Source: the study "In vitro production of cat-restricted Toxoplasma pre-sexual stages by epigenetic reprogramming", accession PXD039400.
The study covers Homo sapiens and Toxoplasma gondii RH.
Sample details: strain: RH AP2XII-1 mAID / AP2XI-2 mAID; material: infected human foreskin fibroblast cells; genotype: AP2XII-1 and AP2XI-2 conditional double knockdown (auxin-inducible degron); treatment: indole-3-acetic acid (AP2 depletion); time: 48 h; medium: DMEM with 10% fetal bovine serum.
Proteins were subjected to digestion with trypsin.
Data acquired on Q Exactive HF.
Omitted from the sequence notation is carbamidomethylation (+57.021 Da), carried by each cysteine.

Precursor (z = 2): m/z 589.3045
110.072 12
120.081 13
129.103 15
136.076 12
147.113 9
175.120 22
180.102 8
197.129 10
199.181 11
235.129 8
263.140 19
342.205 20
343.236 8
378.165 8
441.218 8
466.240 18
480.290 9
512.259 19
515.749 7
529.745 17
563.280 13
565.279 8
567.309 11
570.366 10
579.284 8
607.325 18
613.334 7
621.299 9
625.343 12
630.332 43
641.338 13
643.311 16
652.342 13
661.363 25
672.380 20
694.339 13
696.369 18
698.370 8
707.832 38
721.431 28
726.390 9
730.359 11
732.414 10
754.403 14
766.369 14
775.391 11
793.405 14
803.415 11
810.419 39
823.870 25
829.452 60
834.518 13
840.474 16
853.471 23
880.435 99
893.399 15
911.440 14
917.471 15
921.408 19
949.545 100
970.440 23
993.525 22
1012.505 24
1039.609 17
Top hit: SPISYPNPFR
Certainty: 85%
Lower-ranked matches: none of these (15%)
Modified residues: none | Formula: C55H80N14O15 | Calculated mass: 1176.5928 Da | Precursor error: +1.4 ppm | Stretches of unproven order: S1-P2, P6-F9
Assigned peaks:
110.072 12 unknown
120.081 13 Imm-F
129.103 15 unknown
136.076 12 Imm-Y
147.113 9 unknown
175.120 22 y1
180.102 8 unknown
197.129 10 unknown
199.181 11 unknown
235.129 8 unknown
263.140 19 unknown
342.205 20 unknown
343.236 8 unknown
378.165 8 unknown
441.218 8 unknown
466.240 18 unknown
480.290 9 unknown
512.259 19 unknown
515.749 7 unknown
529.745 17 unknown
563.280 13 unknown
565.279 8 unknown
567.309 11 unknown
570.366 10 unknown
579.284 8 unknown
607.325 18 unknown
613.334 7 unknown
621.299 9 unknown
625.343 12 unknown
630.332 43 y5
641.338 13 unknown
643.311 16 unknown
652.342 13 unknown
661.363 25 unknown
672.380 20 unknown
694.339 13 unknown
696.369 18 unknown
698.370 8 unknown
707.832 38 unknown
721.431 28 unknown
726.390 9 unknown
730.359 11 unknown
732.414 10 unknown
754.403 14 unknown
766.369 14 unknown
775.391 11 unknown
793.405 14 y6
803.415 11 unknown
810.419 39 unknown
823.870 25 unknown
829.452 60 unknown
834.518 13 unknown
840.474 16 unknown
853.471 23 unknown
880.435 99 y7
893.399 15 unknown
911.440 14 unknown
917.471 15 unknown
921.408 19 unknown
949.545 100 unknown
970.440 23 unknown
993.525 22 y8
1012.505 24 unknown
1039.609 17 unknown
Another precursor seems to contribute: LLDLLQHPVK [z=2] - y1 147.113, b3 342.205, y3 343.236, y7 834.518, y8 949.545